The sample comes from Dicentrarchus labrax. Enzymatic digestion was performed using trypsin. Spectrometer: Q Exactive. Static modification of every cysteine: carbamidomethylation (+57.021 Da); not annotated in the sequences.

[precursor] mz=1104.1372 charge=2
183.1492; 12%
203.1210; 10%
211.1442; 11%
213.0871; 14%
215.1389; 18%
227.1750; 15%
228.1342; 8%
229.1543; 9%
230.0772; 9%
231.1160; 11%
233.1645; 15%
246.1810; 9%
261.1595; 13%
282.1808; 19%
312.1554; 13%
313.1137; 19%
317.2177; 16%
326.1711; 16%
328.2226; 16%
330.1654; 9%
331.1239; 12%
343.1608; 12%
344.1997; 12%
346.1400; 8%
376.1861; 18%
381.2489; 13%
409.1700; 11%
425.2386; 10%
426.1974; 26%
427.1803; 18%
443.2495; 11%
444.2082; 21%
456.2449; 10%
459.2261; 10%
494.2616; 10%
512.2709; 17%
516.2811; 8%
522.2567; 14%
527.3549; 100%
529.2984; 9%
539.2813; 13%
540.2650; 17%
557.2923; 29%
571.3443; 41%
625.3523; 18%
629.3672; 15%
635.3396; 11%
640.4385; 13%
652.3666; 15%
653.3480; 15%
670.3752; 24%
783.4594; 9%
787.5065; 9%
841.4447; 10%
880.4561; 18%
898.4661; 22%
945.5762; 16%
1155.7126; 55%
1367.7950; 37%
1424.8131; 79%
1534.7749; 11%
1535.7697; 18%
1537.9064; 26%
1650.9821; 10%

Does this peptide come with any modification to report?
None.

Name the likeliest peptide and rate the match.
LNDTLLLGPDPLGTFIPIAVK
Estimated probability: 99%

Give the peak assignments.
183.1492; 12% int. PL-CO
203.1210; 10% none
211.1442; 11% int. PL
213.0871; 14% int. PD
215.1389; 18% int. TL
227.1750; 15% int. LL
228.1342; 8% b2
229.1543; 9% y2-NH3
230.0772; 9% int. ND
231.1160; 11% none
233.1645; 15% int. FI-CO
246.1810; 9% y2
261.1595; 13% int. FI
282.1808; 19% int. PIA
312.1554; 13% int. DTL-H2O
313.1137; 19% int. NDT-H2O
317.2177; 16% y3
326.1711; 16% int. DPL
328.2226; 16% int. TLL
330.1654; 9% int. DTL
331.1239; 12% int. NDT
343.1608; 12% b3
344.1997; 12% none
346.1400; 8% none
376.1861; 18% none
381.2489; 13% int. LLGP
409.1700; 11% none
425.2386; 10% none
426.1974; 26% b4-H2O
427.1803; 18% b4-NH3
443.2495; 11% int. DTLL
444.2082; 21% b4
456.2449; 10% none
459.2261; 10% none
494.2616; 10% none
512.2709; 17% none
516.2811; 8% int. PLGTF
522.2567; 14% none
527.3549; 100% y5
529.2984; 9% a5
539.2813; 13% b5-H2O
540.2650; 17% b5-NH3
557.2923; 29% b5
571.3443; 41% none
625.3523; 18% none
629.3672; 15% int. PLGTFI
635.3396; 11% none
640.4385; 13% y6
652.3666; 15% b6-H2O
653.3480; 15% b6-NH3
670.3752; 24% b6
783.4594; 9% b7
787.5065; 9% y7
841.4447; 10% none
880.4561; 18% none
898.4661; 22% none
945.5762; 16% y9
1155.7126; 55% y11
1367.7950; 37% y13
1424.8131; 79% y14
1534.7749; 11% none
1535.7697; 18% none
1537.9064; 26% y15
1650.9821; 10% y16

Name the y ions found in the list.
y2, y3, y5, y6, y7, y9, y11, y13, y14, y15 and y16.

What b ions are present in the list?
b2, b3, b4, b5, b6 and b7.

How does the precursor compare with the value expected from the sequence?
A theoretical m/z of 1104.1379 puts the error at -0.7 ppm.

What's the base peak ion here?
m/z: 527.3549 | Ion: y5 | Description: the last 5 residues (PIAVK), charge 1+